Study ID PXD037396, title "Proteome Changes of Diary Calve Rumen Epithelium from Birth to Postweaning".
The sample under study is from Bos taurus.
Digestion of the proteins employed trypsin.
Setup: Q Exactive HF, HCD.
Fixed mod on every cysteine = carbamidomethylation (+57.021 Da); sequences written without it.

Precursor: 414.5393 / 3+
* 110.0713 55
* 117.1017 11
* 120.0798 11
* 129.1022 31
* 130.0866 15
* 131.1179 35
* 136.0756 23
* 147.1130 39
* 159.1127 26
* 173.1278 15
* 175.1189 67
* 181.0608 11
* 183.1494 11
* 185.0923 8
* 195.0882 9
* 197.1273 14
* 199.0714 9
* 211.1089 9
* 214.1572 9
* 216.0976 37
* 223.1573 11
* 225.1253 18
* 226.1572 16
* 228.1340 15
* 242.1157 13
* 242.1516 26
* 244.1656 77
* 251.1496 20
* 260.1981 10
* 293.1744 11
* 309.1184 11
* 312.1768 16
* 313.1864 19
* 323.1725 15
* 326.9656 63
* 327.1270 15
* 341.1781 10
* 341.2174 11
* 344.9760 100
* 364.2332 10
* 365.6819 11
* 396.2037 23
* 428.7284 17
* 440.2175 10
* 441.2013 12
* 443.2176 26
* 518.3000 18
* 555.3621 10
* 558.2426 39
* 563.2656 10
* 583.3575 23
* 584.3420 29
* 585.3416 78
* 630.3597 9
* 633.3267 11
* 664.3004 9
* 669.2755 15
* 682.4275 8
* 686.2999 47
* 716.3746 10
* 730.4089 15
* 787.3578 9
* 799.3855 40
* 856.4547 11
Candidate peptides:
  VQSQLQDMHR [99%]
PTMs: none | Elemental formula: C50H84N18O17S | Mass error: -1.8 ppm | Intensity explained: 24% | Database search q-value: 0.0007 | Observed mass: 1240.596 Da
Peaks accounted for: immonium H (110.0713), y1 (175.1189), b2-NH3 (211.1089), b2 (228.1340), y2 (312.1768), b4 (443.2176), y4 (558.2426), y9-NH3²⁺ (563.2656), y5-NH3 (669.2755), y5 (686.2999), b7 (799.3855)